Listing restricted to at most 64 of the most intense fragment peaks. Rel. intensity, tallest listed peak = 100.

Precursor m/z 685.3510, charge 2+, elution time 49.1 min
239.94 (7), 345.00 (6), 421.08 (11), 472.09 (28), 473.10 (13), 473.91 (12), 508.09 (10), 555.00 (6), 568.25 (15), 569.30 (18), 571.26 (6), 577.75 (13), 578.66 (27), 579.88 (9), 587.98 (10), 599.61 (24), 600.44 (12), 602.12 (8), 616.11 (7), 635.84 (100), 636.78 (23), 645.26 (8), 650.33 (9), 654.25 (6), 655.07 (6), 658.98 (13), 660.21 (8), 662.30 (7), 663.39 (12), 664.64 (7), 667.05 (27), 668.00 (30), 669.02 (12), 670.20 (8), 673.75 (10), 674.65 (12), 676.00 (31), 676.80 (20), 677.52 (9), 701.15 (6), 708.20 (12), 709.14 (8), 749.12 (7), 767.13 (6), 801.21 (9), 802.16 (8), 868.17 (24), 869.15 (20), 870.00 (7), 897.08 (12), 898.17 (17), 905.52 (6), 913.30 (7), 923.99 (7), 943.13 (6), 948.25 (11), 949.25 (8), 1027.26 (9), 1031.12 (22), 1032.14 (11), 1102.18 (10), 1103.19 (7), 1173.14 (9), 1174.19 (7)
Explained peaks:
239.94 a3
345.00 y3
508.09 y4
635.84 y11^2
662.30 b6
676.00 precursor-H2O^2
708.20 y6
749.12 b7
868.17 y7
1031.12 y8
1032.14 y8+i
1102.18 y9
1103.19 y9+i
1173.14 y10
1174.19 y10+i
Rank 1: VPAAYC(+57.02)SIYGIR
How sure: 0.99
Formula: C62H96N16O17S | Calculated monoisotopic mass: 1368.6860 Da | Observed mass: 1368.687 Da | Order not shown by the fragments: G10-R12

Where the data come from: Cleavage enzyme: trypsin. Peptides were fragmented with CID. The fragment scans are low resolution (about ±0.5 m/z).